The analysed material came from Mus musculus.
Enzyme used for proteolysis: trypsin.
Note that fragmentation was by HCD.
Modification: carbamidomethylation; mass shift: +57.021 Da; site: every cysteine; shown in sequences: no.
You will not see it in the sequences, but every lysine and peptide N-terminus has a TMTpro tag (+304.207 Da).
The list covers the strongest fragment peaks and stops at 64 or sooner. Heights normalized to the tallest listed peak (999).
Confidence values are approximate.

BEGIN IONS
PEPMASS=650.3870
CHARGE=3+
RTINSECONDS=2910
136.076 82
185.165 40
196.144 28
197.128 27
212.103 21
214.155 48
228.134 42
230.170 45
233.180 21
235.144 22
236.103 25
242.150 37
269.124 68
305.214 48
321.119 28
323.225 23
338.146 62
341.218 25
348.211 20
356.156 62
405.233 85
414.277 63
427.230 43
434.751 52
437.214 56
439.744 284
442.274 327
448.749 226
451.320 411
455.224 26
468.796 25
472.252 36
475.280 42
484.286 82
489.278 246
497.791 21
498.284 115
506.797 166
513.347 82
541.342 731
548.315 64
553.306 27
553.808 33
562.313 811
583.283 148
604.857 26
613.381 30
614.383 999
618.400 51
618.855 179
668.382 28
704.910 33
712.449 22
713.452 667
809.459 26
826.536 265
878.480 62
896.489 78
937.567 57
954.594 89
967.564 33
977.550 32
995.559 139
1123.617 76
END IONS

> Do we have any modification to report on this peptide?
No, there is none to report.

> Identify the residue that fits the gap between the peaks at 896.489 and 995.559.
The spacing of 99.070 matches valine (V), whose residue mass is 99.068.

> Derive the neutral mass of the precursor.
From (m/z − 1.00728) × 3 we get 1948.139 Da.

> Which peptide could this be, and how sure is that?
{"HVPGGGSVQIVYK": "confident"}

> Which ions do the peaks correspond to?
- 136.076: Y immonium
- 197.128: VP internal
- 212.103: PGG internal
- 214.155: QI-CO internal
- 228.134: VQ internal
- 242.150: QI internal
- 269.124: PGGG internal
- 305.214: whole tag
- 341.218: VQI internal
- 348.211: b4^2
- 356.156: PGGGS internal
- 405.233: b6^2
- 414.277: a1
- 439.744: b7-H2O^2
- 442.274: b1
- 448.749: b7^2
- 451.320: y1
- 455.224: PGGGSV internal
- 489.278: b8-H2O^2
- 498.284: b8^2
- 513.347: a2
- 541.342: b2
- 553.306: b9-H2O^2
- 553.808: b9-H2O^2 13C
- 562.313: b9^2
- 614.383: y2
- 618.855: b10^2
- 668.382: b11^2
- 704.910: y11^2
- 713.452: y3
- 809.459: b6
- 826.536: y4
- 878.480: b7-H2O
- 896.489: b7
- 937.567: y5-NH3
- 954.594: y5
- 967.564: a8
- 977.550: b8-H2O
- 995.559: b8
- 1123.617: b9

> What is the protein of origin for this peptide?
Microtubule-associated protein tau (Mapt, P10637), residues 591 to 603.